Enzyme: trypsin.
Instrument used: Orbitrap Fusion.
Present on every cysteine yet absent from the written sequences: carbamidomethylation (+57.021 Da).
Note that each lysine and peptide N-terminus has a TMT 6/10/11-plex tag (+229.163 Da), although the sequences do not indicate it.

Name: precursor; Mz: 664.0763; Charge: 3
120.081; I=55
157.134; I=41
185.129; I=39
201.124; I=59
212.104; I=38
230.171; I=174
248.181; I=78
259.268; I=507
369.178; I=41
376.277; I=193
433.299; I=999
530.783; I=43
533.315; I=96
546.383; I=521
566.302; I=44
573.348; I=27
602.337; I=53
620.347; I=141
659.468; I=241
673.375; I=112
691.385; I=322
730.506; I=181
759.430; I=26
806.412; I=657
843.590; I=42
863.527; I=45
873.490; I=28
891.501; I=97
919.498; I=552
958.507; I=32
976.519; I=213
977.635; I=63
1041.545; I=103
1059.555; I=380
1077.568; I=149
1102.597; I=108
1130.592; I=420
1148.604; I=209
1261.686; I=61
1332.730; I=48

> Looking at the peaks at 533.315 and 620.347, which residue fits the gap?
Delta = 87.032; match: serine (S) (residue mass 87.032).

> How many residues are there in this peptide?
Length: 16 residues.

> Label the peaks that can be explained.
y1 +K = 376.28, y2 +G = 433.30, y3 +L = 546.38, y4 +I = 659.47, y5 +A = 730.51, y6 +L = 843.59, b3 +TTT = 533.32, b4 +S = 620.35, b5 +A = 691.39, b4-H2O = 602.34, b5-H2O = 673.38, b8-NH3 = 958.51, b9-NH3 = 1059.56, b10-NH3 = 1130.59, internal AL-CO = 157.13, internal AL = 185.13, whole tag = 230.17

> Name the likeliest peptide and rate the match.
TTTSANLGTALAILGK
Reliability: strong, 90%

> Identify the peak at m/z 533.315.
The peak at m/z 533.315 is assigned to b3, which represents the first 3 residues (TTT), charge 1+.